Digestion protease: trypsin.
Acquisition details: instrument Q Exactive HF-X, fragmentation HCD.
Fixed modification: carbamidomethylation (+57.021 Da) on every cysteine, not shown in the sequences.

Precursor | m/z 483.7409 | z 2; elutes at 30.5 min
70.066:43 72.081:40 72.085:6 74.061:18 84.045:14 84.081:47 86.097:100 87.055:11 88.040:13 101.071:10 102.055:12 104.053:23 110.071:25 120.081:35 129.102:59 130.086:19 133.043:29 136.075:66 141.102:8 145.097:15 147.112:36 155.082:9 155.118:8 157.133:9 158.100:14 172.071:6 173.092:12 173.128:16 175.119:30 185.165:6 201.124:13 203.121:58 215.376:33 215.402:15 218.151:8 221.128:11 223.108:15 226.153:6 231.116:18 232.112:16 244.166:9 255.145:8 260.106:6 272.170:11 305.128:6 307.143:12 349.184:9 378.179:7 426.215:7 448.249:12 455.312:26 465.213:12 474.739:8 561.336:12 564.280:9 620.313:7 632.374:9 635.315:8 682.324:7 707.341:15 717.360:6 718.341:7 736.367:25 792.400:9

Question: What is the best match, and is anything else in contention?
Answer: MVTAVSCAK [99%]

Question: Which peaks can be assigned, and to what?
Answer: {"V immonium": 72.081, "T immonium": 74.061, "K-NH3 immonium": 84.081, "M immonium": 104.053, "y1-H2O": 129.102, "y1-NH3": 130.086, "C(cam) immonium": 133.043, "y1": 147.112, "y2-NH3": 201.124, "a2": 203.121, "y2": 218.151, "b2": 231.116, "y3": 378.179, "y4": 465.213, "parent-H2O²⁺": 474.739, "y5": 564.280, "y6": 635.315, "y7-H2O": 718.341, "y7": 736.367}

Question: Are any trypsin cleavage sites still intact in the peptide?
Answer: No missed sites.

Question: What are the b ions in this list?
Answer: b2.

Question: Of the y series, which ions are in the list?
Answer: y1, y2, y3, y4, y5, y6 and y7.